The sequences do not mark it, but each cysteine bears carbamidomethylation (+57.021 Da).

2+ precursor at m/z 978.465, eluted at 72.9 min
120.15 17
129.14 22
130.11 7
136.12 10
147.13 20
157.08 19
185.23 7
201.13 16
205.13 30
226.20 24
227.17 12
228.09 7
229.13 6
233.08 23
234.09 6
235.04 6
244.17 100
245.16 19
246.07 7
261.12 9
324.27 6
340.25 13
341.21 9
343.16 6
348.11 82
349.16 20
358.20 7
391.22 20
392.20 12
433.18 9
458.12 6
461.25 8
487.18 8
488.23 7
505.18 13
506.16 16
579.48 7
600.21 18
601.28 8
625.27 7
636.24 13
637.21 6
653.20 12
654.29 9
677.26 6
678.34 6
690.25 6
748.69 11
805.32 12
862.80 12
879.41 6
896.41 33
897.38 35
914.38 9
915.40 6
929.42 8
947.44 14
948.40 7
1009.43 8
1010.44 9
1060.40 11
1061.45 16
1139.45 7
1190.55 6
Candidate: TMDIGGDKELPYMNFPK
ID confidence: 0.99
Chemical formula: C87H134N20O27S2 | Backbone bonds with an ion: 11 of 16 | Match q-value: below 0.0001 | Precursor neutral mass: 1954.915 Da | Residues the ladder does not order: T1-M2, G5-D7, K8-E9, P11-Y12
Explained peaks:
120.15,imm. F
129.14,y1-H2O
136.12,imm. Y
147.13,y1
205.13,a2
226.20,y2-H2O
233.08,b2
244.17,y2
348.11,b3
391.22,y3
433.18,a4
461.25,b4
487.18,y4-H2O
505.18,y4
636.24,y5
637.21,y5 iso1
690.25,b7
748.69,y13++
879.41,y7-NH3
896.41,y7
929.42,b9-H2O
947.44,b9
948.40,b9 iso1
1009.43,y8
1060.40,b10
1139.45,b11-H2O

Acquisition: organism=Salmonella phage SPN3US. The sample: material: cells; medium: M9CA medium with glucose. Proteolysis: trypsin. The spectra were recorded on Orbitrap Fusion Lumos. The fragment scans are low resolution (about ±0.5 m/z).